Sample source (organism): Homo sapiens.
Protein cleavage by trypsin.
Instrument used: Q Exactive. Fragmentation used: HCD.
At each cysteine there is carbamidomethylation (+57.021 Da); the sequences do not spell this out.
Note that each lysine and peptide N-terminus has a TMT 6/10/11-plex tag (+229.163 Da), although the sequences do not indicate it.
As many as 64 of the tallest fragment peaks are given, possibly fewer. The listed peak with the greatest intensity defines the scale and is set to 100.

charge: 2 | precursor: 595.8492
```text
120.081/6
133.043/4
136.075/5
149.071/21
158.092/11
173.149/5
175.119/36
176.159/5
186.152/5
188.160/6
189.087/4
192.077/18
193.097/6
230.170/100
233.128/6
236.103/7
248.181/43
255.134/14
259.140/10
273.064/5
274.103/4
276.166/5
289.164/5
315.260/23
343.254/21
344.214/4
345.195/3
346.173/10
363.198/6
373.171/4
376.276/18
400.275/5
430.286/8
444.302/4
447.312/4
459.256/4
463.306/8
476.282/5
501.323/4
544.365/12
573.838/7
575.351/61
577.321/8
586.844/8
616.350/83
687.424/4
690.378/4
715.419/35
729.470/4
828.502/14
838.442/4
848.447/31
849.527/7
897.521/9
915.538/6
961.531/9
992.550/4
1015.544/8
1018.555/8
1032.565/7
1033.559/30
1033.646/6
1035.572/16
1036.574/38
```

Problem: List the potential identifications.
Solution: IGTDVLSTR (0.99)

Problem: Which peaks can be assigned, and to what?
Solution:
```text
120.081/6 n/a
133.043/4 n/a
136.075/5 n/a
149.071/21 n/a
158.092/11 y1-17
173.149/5 n/a
175.119/36 y1
176.159/5 n/a
186.152/5 n/a
188.160/6 n/a
189.087/4 int(ST)
192.077/18 n/a
193.097/6 n/a
230.170/100 whole tag
233.128/6 n/a
236.103/7 n/a
248.181/43 n/a
255.134/14 n/a
259.140/10 y2-17
273.064/5 n/a
274.103/4 int(GTD)
276.166/5 y2
289.164/5 n/a
315.260/23 a1
343.254/21 b1
344.214/4 n/a
345.195/3 n/a
346.173/10 y3-17
363.198/6 y3
373.171/4 int(GTDV)
376.276/18 n/a
400.275/5 b2
430.286/8 n/a
444.302/4 n/a
447.312/4 n/a
459.256/4 y4-17
463.306/8 n/a
476.282/5 y4
501.323/4 b3
544.365/12 n/a
573.838/7 n/a
575.351/61 y5
577.321/8 n/a
586.844/8 prec-18(2+)
616.350/83 b4
687.424/4 a5
690.378/4 y6
715.419/35 b5
729.470/4 n/a
828.502/14 b6
838.442/4 n/a
848.447/31 y8
849.527/7 n/a
897.521/9 b7-18
915.538/6 b7
961.531/9 n/a
992.550/4 n/a
1015.544/8 n/a
1018.555/8 n/a
1032.565/7 n/a
1033.559/30 n/a
1033.646/6 n/a
1035.572/16 n/a
1036.574/38 n/a
```

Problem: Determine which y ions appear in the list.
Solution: y1, y2, y3, y4, y5, y6 and y8.